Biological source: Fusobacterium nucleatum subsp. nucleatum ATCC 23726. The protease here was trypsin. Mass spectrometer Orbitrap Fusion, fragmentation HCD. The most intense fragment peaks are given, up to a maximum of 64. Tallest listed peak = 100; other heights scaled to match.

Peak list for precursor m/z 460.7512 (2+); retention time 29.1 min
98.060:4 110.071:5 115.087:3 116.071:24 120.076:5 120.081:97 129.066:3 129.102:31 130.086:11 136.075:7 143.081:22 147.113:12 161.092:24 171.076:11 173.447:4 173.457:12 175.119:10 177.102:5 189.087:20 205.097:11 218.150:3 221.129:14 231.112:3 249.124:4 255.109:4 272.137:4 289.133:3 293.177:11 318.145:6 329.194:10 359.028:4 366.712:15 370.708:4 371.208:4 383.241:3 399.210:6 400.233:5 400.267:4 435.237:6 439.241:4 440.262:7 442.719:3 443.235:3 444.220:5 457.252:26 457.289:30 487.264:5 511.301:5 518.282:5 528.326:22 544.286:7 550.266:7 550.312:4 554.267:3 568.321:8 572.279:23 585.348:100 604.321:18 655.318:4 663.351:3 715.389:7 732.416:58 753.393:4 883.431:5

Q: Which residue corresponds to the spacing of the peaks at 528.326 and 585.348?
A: They sit 57.022 apart, and that matches glycine (G) (residue mass 57.021).

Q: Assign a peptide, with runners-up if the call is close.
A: STFGAGPRK
Match confidence: high
Not ruled out: n/a

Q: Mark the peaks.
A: 147.113 is y1 +K; 400.267 is y3 +PR; 457.289 is y4 +G; 528.326 is y5 +A; 585.348 is y6 +G; 293.177 is y6^2; 732.416 is y7 +F; 366.712 is y7^2; 189.087 is b2 +ST; 129.102 is y1-H2O; 130.086 is y1-NH3; 383.241 is y3-NH3; 440.262 is y4-NH3; 511.301 is y5-NH3; 568.321 is y6-NH3; 715.389 is y7-NH3; 171.076 is b2-H2O; 318.145 is b3-H2O; 161.092 is a2; 129.066 is internal GA; 177.102 is internal FG-CO; 205.097 is internal FG; 221.129 is internal TF-CO; 231.112 is internal TF-H2O; 249.124 is internal TF; 120.081 is F immonium